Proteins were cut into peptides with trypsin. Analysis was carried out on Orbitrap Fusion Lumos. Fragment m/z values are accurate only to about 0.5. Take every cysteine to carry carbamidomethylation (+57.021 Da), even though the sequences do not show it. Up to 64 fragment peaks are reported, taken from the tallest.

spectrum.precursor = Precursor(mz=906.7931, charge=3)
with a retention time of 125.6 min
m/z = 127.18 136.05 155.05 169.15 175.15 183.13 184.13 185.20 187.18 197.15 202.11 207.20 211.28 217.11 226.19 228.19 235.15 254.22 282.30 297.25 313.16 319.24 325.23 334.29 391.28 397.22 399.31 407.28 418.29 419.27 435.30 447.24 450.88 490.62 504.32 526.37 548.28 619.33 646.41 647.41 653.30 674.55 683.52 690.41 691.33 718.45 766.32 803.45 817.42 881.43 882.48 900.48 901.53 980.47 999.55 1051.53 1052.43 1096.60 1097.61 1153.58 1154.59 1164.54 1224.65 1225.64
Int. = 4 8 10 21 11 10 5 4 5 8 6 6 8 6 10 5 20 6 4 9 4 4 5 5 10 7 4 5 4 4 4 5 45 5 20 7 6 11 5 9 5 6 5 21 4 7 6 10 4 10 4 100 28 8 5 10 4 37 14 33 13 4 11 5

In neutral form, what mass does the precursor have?
Multiplying (m/z − 1.00728) by 3 gives a neutral mass of 2717.357 Da.

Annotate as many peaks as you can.
y1	175.15
y3	391.28
y4	504.32
y5	619.33
y6	690.41
y7	803.45
y8	900.48
y8++	450.88
y9	999.55
y10	1096.60
y11	1153.58
y12	1224.65
b2	235.15
b3	334.29
b4	435.30
b6	653.30
b7	766.32
b8	881.43
b9	980.47
b10	1051.53
b13++	683.52
b2-H2O	217.11
a2	207.20
a4	407.28
immonium Y	136.05
y6 iso1	691.33
y8 iso1	901.53
b10 iso1	1052.43
y10 iso1	1097.61
y11 iso1	1154.59
y12 iso1	1225.64

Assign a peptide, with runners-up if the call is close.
{"YAVTAM[Oxidation]LDVALNSEAGPVPLADISER": 0.99}

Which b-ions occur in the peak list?
b2, b3, b4, b6, b7, b8, b9, b10 and b13.